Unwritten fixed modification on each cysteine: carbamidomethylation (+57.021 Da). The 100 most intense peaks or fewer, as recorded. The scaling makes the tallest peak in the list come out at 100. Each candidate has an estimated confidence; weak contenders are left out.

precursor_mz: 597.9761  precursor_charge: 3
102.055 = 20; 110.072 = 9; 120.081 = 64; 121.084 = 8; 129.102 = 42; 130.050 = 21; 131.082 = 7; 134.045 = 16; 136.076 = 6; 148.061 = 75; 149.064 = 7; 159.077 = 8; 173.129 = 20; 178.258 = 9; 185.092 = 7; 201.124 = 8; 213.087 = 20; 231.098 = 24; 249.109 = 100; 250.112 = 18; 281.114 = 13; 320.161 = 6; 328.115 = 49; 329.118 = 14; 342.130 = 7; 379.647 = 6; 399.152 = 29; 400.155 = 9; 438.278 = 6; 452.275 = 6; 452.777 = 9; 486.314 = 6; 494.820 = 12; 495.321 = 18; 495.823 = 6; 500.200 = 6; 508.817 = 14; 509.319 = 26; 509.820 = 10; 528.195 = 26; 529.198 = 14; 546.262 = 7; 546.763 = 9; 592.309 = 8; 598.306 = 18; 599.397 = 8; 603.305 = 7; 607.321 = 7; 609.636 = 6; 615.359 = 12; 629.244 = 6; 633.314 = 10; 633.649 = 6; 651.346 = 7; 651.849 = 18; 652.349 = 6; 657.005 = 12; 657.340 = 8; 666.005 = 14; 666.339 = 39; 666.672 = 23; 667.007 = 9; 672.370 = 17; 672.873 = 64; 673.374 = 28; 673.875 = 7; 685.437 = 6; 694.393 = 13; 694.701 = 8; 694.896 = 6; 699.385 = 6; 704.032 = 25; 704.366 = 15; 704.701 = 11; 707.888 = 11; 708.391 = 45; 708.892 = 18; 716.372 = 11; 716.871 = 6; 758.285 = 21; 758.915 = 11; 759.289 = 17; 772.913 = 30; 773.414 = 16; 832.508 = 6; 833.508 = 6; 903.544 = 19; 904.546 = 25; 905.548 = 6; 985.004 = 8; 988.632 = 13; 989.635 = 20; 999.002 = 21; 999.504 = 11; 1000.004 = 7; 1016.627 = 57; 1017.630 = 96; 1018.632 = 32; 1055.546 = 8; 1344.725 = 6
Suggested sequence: SLKRVTFALPDDAETE (99%)
Calculated mass: 1790.9050 Da; Precursor mass error: +0.8 ppm; Bond coverage: 9 of 15; Organism: Homo sapiens; Order not fixed by the main ion series: S1-L2, K3-T6, P10-D12
Annotated peaks:
| m/z | ion |
|---|---|
| 102.055 | E immonium |
| 120.081 | F immonium |
| 121.084 | F immonium M+1 |
| 130.050 | y(1)-H2O |
| 148.061 | y(1) |
| 149.064 | y(1) M+1 |
| 173.129 | a(2) |
| 201.124 | b(2) |
| 231.098 | y(2)-H2O |
| 249.109 | y(2) |
| 250.112 | y(2) M+1 |
| 320.161 | int. TFA |
| 328.115 | int. PDD |
| 329.118 | int. PDD M+1 |
| 399.152 | int. PDDA |
| 400.155 | int. PDDA M+1 |
| 452.275 | b(8)²⁺ |
| 508.817 | b(9)²⁺ |
| 528.195 | int. PDDAE |
| 529.198 | int. PDDAE M+1 |
| 629.244 | int. PDDAET |
| 672.370 | b(12)²⁺ |
| 685.437 | b(6) |
| 707.888 | b(13)²⁺ |
| 758.285 | y(7)-H2O |
| 759.289 | y(7)-H2O M+1 |
| 832.508 | b(7) |
| 833.508 | b(7) M+1 |
| 903.544 | b(8) |
| 988.632 | a(9) |
| 1016.627 | b(9) |

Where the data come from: The biological material was derived from Homo sapiens. Recorded for this sample: material: cell lysate affinity pull-down; extract: anti-HA pull-down. The proteins were cleaved with Glu-C. Acquisition details: instrument Orbitrap Fusion Lumos, fragmentation HCD.